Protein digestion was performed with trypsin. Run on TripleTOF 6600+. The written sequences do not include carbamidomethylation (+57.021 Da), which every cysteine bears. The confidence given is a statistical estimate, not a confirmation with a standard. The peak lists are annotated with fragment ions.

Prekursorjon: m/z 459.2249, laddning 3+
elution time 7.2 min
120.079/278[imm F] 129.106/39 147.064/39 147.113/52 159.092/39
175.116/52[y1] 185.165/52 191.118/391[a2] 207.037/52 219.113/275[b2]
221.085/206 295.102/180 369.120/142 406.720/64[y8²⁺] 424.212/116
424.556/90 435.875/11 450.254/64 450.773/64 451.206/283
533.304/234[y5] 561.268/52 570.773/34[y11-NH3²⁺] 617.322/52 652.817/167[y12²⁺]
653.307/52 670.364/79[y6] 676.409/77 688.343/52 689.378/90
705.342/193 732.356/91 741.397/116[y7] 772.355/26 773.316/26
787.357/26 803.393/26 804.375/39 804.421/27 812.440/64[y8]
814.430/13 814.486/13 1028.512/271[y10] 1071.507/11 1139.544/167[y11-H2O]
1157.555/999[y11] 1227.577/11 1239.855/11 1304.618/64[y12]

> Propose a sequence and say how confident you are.
AFESEAAHGTVTR, firm

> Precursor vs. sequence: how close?
Computed m/z 459.2249, giving +0.1 ppm error.

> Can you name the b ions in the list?
b2.

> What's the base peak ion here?
m/z: 1157.555 | Ion: y11 | Description: the last 11 residues (ESEAAHGTVTR), charge 1+

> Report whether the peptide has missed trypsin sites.
No.